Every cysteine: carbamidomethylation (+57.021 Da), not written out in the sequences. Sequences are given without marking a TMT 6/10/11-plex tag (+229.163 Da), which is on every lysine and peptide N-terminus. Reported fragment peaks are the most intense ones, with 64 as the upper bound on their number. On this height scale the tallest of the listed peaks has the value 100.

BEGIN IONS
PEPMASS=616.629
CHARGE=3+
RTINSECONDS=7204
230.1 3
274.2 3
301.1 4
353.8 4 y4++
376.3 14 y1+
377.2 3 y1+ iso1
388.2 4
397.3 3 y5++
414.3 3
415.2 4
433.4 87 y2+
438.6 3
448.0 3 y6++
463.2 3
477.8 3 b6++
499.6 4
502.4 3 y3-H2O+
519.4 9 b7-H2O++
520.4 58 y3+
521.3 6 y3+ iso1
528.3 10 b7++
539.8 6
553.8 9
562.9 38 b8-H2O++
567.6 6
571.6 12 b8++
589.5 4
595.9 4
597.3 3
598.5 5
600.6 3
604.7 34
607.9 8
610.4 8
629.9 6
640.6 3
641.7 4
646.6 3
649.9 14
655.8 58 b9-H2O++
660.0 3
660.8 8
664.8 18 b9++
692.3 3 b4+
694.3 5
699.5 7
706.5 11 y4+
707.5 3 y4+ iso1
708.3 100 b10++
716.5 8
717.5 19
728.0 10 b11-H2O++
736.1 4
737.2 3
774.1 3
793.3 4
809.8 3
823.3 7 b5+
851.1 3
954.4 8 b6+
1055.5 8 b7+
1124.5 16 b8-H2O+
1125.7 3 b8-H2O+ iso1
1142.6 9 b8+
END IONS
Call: SMEDMMTSWSGK (0.99)
PTMs: only the fixed ones; Elemental formula: C72[13C]8H128N16[15N]2O25S3; Theoretical neutral mass: 1846.8669 Da; Intensity explained: 70%; Bond coverage: 8 of 11; Protein: protein disulfide-isomerase (PAPYR_5846, A0ABQ8UI21); Residues: 295-306; Protein's organism: Paratrimastix pyriformis; Neutral mass: 1846.865 Da; Order taken from the database: S1-D4

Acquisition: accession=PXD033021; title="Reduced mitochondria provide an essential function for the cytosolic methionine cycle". Sample source (organism): Paratrimastix pyriformis. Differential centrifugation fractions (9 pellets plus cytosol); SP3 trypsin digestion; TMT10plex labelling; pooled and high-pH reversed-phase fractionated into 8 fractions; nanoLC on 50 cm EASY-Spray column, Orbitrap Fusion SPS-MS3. Proteins were proteolysed with trypsin. Instrument: Orbitrap Fusion (fragmentation by CID). MS2 resolution: low (0.5 m/z tolerance).